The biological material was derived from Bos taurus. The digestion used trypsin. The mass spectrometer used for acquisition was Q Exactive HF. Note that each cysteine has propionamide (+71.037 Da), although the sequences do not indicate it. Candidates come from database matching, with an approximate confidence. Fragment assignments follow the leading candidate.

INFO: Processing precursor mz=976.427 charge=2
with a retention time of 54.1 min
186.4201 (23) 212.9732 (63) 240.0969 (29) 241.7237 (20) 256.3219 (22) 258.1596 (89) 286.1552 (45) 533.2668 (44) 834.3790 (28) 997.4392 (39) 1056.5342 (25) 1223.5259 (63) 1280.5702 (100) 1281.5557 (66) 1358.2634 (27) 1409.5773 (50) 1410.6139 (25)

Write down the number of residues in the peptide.
Length: 15 residues.

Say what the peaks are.
533.2668 y4
834.3790 y6 +WD
997.4392 y7 +Y
1223.5259 y9 +PE
1280.5702 y10 +G
1409.5773 y11 +E
286.1552 b2 +WV
258.1596 a2

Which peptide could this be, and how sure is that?
WVEQEGPEYWDQETR
Confidence in the match: secure, 99%

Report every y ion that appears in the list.
y4, y6, y7, y9, y10 and y11.

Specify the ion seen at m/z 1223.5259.
That peak, m/z 1223.5259, is y9: the last 9 residues (PEYWDQETR), charge 1+.